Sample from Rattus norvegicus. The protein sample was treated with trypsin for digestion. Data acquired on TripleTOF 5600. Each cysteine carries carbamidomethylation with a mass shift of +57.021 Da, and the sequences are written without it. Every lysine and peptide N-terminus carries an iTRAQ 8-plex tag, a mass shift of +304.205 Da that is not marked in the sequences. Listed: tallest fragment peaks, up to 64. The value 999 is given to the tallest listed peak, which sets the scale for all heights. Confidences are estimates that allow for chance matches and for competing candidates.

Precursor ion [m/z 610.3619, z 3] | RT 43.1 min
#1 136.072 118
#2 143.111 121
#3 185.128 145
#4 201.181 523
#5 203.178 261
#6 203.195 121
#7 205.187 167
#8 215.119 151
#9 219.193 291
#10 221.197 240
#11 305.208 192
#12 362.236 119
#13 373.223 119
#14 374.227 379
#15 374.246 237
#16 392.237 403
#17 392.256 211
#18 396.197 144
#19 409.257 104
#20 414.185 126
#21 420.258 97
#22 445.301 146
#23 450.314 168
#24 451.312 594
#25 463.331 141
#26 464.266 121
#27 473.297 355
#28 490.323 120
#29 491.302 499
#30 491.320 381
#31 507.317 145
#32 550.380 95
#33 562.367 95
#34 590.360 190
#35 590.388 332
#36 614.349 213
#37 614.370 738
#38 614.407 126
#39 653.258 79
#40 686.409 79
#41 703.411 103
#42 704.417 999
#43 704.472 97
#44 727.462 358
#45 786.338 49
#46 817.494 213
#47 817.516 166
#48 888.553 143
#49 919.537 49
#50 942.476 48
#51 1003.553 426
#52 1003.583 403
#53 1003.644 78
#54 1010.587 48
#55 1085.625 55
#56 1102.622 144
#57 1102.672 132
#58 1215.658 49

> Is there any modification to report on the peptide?
None.

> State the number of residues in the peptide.
11 amino acid residues.

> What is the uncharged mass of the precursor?
The calculation (m/z − 1.00728) × 3 returns 1828.064 Da.

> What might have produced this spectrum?
1. SVVNLADVIYK: very high

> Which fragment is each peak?
185.13 int(LA), 392.24 b1, 451.31 y1, 473.30 b2-18, 491.32 b2, 590.39 b3, 614.37 y2, 686.41 b4-18, 704.42 b4, 727.46 y3, 817.52 b5, 888.55 b6, 1003.58 b7, 1085.63 b8-17, 1102.62 b8

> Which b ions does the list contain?
b1, b2, b3, b4, b5, b6, b7 and b8.

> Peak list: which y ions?
y1, y2 and y3.

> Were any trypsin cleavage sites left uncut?
No.